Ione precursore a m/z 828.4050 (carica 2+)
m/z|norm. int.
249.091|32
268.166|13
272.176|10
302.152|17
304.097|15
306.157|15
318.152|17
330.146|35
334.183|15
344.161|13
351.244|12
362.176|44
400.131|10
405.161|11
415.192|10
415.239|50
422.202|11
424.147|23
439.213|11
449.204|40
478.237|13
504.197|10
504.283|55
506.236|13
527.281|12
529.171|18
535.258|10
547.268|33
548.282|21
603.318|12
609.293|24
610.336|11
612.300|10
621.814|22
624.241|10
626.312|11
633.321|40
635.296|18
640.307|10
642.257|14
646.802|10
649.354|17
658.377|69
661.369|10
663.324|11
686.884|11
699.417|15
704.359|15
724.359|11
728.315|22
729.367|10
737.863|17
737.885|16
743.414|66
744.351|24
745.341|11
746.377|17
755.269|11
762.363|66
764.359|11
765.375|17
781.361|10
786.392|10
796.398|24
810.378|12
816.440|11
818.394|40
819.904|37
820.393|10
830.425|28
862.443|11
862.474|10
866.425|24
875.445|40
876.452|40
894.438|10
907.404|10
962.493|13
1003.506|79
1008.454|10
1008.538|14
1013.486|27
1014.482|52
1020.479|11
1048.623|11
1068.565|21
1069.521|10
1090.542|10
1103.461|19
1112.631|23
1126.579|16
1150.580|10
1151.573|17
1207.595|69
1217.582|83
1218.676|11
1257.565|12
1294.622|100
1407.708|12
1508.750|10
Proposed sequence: M(ox)TISGFQIEETIDR
Match confidence: confident, 99%
Calculated mass: 1654.7872 Da
Precursor error: +5.0 ppm
Matched intensity: 39%
Organism: Homo sapiens
Neutral mass: 1654.795 Da
Peptide ends: one end was not made by the enzyme
Order taken from the database: T11-R14
Fragment matches: 504.283: y4 | 633.321: y5 | 762.363: y6 | 875.445: y7 | 1003.506: y8 | 1150.580: y9 | 1207.595: y10 | 1294.622: y11 | 1407.708: y12 | 704.359: y12++ | 1508.750: y13 | 249.091: b2 | 362.176: b3 | 449.204: b4 | 506.236: b5 | 781.361: b7 | 894.438: b8 | 744.351: y6-H2O | 745.341: y6-NH3 | 746.377: y13-NH3++ | 344.161: b3-H2O | 635.296: b6-H2O | 334.183: a3 | 478.237: a5 | 796.398: parent-CH4SO++ | 819.904: parent-NH3++ | 876.452: y7 isotope

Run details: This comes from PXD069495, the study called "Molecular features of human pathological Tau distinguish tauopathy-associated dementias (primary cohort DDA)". Sample: Homo sapiens. Sample details: material: cerebral cortex; clinical group: Alzheimer disease; extract: sarkosyl-insoluble fraction. The peptides result from digestion with trypsin. Instrument for these spectra: timsTOF Pro.